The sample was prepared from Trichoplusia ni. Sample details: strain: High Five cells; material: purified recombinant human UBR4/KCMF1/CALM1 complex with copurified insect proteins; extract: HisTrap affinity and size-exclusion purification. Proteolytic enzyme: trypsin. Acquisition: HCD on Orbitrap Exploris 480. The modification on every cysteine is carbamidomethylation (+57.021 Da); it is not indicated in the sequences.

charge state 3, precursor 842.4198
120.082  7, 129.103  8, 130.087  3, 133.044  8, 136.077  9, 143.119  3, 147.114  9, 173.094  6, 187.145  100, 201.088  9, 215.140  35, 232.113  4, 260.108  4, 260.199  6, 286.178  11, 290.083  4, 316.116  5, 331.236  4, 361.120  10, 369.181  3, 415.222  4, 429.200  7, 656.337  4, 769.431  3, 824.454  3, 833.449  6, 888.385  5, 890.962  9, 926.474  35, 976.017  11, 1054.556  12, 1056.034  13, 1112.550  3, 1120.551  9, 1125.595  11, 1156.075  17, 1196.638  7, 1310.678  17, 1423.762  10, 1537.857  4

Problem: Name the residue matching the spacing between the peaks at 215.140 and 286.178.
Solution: It works out to 71.038, which fits alanine (A) (residue mass 71.037).

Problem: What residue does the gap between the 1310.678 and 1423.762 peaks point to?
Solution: The two peaks differ by 113.084; this matches leucine or isoleucine (L/I), residue mass 113.084.

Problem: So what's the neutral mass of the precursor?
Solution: It is 2524.238 Da, since (m/z − 1.00728) × 3 gives that value.

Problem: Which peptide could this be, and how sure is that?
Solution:
1. TIAECVADELINAAKGSSNSYAIK - 99%

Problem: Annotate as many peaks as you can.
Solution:
- 147.114: y1
- 260.199: y2
- 331.236: y3
- 1054.556: y10
- 1125.595: y11
- 1196.638: y12
- 1310.678: y13
- 1423.762: y14
- 833.449: y16++
- 890.962: y17++
- 976.017: y19++
- 1056.034: y20++
- 1120.551: y21++
- 1156.075: y22++
- 215.140: b2
- 286.178: b3
- 415.222: b4
- 129.103: y1-H2O
- 130.087: y1-NH3
- 187.145: a2
- 173.094: AE-CO internal
- 201.088: AE internal
- 232.113: CV-CO internal
- 260.108: CV internal
- 290.083: EC internal
- 316.116: ADE internal
- 361.120: AEC internal
- 429.200: ADEL internal
- 133.044: Imm-C(cam)
- 136.077: Imm-Y

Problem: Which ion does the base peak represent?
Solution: At m/z 187.145: a2, corresponding to the first 2 residues (TI), charge 1+, minus CO.